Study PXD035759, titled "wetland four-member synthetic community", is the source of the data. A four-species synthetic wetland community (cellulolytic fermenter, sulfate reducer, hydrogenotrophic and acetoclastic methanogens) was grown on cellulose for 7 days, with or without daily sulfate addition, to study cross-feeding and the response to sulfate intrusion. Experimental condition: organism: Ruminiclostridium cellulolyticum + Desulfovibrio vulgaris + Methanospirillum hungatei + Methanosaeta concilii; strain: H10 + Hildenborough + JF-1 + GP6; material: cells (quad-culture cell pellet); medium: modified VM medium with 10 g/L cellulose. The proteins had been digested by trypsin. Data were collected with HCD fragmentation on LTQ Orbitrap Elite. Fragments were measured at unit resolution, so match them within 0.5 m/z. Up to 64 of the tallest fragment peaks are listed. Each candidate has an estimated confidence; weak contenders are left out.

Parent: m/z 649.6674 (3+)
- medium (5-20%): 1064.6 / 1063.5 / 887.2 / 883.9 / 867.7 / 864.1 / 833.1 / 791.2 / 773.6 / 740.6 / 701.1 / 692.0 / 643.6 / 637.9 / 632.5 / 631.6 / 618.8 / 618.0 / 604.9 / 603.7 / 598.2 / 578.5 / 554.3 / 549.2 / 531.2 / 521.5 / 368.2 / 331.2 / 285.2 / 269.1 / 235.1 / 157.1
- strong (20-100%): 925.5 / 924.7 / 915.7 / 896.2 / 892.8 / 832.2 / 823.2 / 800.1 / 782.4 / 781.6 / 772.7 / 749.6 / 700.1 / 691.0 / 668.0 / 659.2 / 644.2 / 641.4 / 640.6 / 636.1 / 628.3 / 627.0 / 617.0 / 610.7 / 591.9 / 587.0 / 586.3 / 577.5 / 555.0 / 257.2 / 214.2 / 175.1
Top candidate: VGGATYQVPM[Oxidation]EVRPDRR
Estimated probability: 0.99
Modifications: oxidation on M10
Chemical formula: C82H135N27O26S
Monoisotopic mass: 1945.9792 Da
Precursor mass error: +0.6 ppm
Matched intensity: 48%
Identified fragments: b2 (157.1) | y1 (175.1) | b3 (214.2) | a4 (257.2) | b4 (285.2) | y2 (331.2) | b5-H2O (368.2) | b6-H2O (531.2) | b6 (549.2) | y9++ (586.3) | b16+++ or y15-H2O+++ (591.9) | y16+++ (617.0) | y10++ (636.1) | b7-H2O (659.2) | y11++ (700.1) | y12++ (781.6) | b15-H2O++ (800.1) | y13++ (832.2) | y14++ (867.7) | b16++ or y15-H2O++ (887.2) | y15++ (896.2) | y16++ (924.7)